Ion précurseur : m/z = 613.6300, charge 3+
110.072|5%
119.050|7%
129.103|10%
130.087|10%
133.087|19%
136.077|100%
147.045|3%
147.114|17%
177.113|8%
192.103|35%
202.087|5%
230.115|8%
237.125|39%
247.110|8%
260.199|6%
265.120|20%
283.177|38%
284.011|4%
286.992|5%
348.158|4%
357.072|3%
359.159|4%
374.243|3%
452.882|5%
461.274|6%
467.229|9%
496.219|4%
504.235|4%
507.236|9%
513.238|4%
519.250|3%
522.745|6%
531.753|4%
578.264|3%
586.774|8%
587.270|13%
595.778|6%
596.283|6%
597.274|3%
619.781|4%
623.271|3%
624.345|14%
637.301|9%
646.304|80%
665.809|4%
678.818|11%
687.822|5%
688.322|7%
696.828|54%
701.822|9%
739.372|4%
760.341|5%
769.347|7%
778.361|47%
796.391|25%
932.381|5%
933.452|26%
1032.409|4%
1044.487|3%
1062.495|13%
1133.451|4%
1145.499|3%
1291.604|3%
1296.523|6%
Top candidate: [+42.0106]-LKYTTQEHGDYSNIK
Reliability: 90%
Modified residues: acetylation on the N-terminus; Theoretical neutral mass: 1837.8846 Da; Error: -8.9 ppm; Intensity explained: 72%; Bonds covered: 13 of 14; From protein: Spermatogenesis-associated protein 13 (SPATA13, Q96N96); Residues: 394-408; Protein's organism: Homo sapiens; Measured neutral mass: 1837.868 Da
Fragment annotation: 110.072 Imm-H | 129.103 y1-H2O | 130.087 y1-NH3 | 136.077 Imm-Y | 147.114 y1 | 230.115 internal TQ | 237.125 internal YT-CO | 247.110 internal YT-H2O | 260.199 y2 | 265.120 internal YT | 359.159 internal TQE | 374.243 y3 | 461.274 y4 | 467.229 y8++ | 496.219 internal TQEH | 522.745 y9-H2O++ | 531.753 y9++ | 586.774 y10-H2O++ | 587.270 y10-NH3++ | 595.778 y10++ | 596.283 y10++ 13C | 624.345 y5 | 637.301 y11-H2O++ | 646.304 y11++ | 687.822 y12-H2O++ | 688.322 y12-NH3++ | 696.828 y12++ | 739.372 y6 | 778.361 y13++ | 796.391 y7 | 933.452 y8 | 1044.487 y9-H2O | 1062.495 y9 | 1291.604 y11

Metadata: Material from Homo sapiens was analysed. MS/MS fragmentation: HCD.